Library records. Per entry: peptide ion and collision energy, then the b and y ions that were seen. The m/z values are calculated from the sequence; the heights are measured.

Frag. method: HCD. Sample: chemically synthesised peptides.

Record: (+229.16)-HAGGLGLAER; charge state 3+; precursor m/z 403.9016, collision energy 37
• (175.119,699) (y1)
• (184.118,220) (b1^2)
• (219.637,220) (b2^2)
• (248.147,470) (b3^2)
• (276.658,450) (b4^2)
• (304.162,110) (y2)
• (333.200,20) (b5^2)
• (361.711,60) (b6^2)
• (367.229,929) (b1)
• (375.199,569) (y3)
• (438.266,180) (b2)
• (488.283,200) (y4)
• (495.288,280) (b3)
• (545.304,999) (y5)
• (552.309,969) (b4)
• (658.388,60) (y6)
• (665.393,70) (b5)
• (715.410,80) (y7)
• (722.415,140) (b6)
• (772.431,80) (y8)

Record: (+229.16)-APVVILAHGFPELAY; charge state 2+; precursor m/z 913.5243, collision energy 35
• (182.081,40) (y1)
• (253.118,50) (y2)
• (301.207,430) (b1)
• (366.202,30) (y3)
• (398.260,20) (b2)
• (497.328,150) (b3)
• (515.834,260) (b8^2)
• (544.345,999) (b9^2)
• (592.298,140) (y5)
• (596.397,480) (b4)
• (617.879,340) (b10^2)
• (666.406,20) (b11^2)
• (709.481,539) (b5)
• (730.927,180) (b12^2)
• (739.366,10) (y6)
• (787.469,80) (b13^2)
• (822.565,430) (b6)
• (822.987,20) (b14^2)
• (893.602,569) (b7)
• (933.446,20) (y8)
• (1030.661,50) (b8)
• (1087.682,60) (b9)
• (1234.751,30) (b10)

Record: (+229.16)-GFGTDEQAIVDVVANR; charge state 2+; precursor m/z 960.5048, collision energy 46
• (175.119,829) (y1)
• (287.192,639) (b1)
• (289.162,130) (y2)
• (360.199,180) (y3)
• (434.260,290) (b2)
• (459.267,150) (y4)
• (491.282,280) (b3)
• (558.336,859) (y5)
• (592.329,270) (b4)
• (673.363,70) (y6)
• (707.356,999) (b5)
• (772.431,50) (y7)
• (836.399,390) (b6)
• (885.515,30) (y8)
• (956.552,30) (y9)
• (964.457,360) (b7)
• (1035.495,270) (b8)
• (1084.611,20) (y10)
• (1148.578,40) (b9)
• (1213.654,50) (y11)
• (1362.674,40) (b11)

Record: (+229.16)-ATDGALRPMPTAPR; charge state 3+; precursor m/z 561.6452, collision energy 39
• (175.119,229) (y1)
• (271.158,60) (y5^2)
• (272.172,96) (y2)
• (301.207,84) (b1)
• (343.209,48) (y3)
• (385.205,24) (y7^2)
• (402.255,48) (b2)
• (444.257,72) (y4)
• (457.766,277) (b7^2)
• (463.255,24) (y8^2)
• (517.282,554) (b3)
• (541.309,385) (y5)
• (555.316,12) (y10^2)
• (571.813,156) (b9^2)
• (574.303,169) (b4)
• (583.827,999) (y11^2)
• (620.339,12) (b10^2)
• (641.340,60) (y12^2)
• (645.341,433) (b5)
• (670.863,229) (b11^2)
• (672.350,60) (y6)
• (691.864,60) (y13^2)
• (706.382,205) (b12^2)
• (754.908,96) (b13^2)
• (758.425,108) (b6)
• (769.403,782) (y7)

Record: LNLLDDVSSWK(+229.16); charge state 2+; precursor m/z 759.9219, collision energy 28
• (228.134,500) (b2)
• (341.218,529) (b3)
• (376.276,300) (y1)
• (454.302,70) (b4)
• (562.355,280) (y2)
• (569.329,60) (b5)
• (589.816,20) (y8^2)
• (646.358,70) (y9^2)
• (649.387,330) (y3)
• (684.356,70) (b6)
• (703.380,10) (y10^2)
• (736.419,999) (y4)
• (783.425,70) (b7)
• (835.488,180) (y5)
• (870.457,20) (b8)
• (950.514,170) (y6)
• (1065.541,380) (y7)
• (1178.625,140) (y8)
• (1291.710,30) (y9)